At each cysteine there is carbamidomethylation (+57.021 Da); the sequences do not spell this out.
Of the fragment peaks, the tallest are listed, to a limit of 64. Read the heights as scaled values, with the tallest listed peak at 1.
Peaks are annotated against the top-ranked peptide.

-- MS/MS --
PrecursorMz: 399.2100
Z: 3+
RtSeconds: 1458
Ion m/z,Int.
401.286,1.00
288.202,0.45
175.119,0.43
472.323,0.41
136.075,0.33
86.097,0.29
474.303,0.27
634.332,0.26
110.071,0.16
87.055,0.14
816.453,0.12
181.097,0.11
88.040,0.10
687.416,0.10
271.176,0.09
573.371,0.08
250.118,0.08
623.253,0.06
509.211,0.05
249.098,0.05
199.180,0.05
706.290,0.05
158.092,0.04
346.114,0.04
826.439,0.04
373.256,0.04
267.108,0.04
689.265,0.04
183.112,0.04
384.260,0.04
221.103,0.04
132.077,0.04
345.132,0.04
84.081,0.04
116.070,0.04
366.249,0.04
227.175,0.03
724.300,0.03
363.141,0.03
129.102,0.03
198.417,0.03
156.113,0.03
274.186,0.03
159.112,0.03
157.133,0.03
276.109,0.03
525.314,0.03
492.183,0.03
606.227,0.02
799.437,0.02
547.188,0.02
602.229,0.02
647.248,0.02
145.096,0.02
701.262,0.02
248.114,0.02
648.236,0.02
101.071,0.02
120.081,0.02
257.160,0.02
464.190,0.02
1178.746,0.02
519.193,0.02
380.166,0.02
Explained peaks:
86.097  immonium L/I
87.055  a1
101.071  immonium Q
110.071  immonium H
158.092  y1-NH3
175.119  y1
199.180  LL-CO internal
227.175  LL internal
249.098  HE-H2O internal
267.108  HE internal
271.176  y2-NH3
288.202  y2
363.141  b3-NH3
380.166  b3
384.260  y3-NH3
401.286  y3
472.323  y4
492.183  b4-NH3
509.211  b4
573.371  y5
606.227  b5-NH3
623.253  b5
687.416  y6
706.290  b6-H2O
724.300  b6
799.437  y7-NH3
816.453  y7
Match: NQHENTALLR, probability 0.99
Elemental formula: C49H82N18O17
Monoisotopic mass: 1194.6105 Da
Explained intensity: 66%
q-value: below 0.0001
Protein's organism: Schistosoma mansoni
Measured neutral mass: 1194.608 Da
Order not fixed by the main ion series: N1-H3

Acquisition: The sample material stems from Schistosoma mansoni. Sample conditions: material: esophageal fragment of adult worm; time: adult, 45 days after mouse infection. Protein digestion was performed with trypsin. These spectra were measured on Q Exactive HF.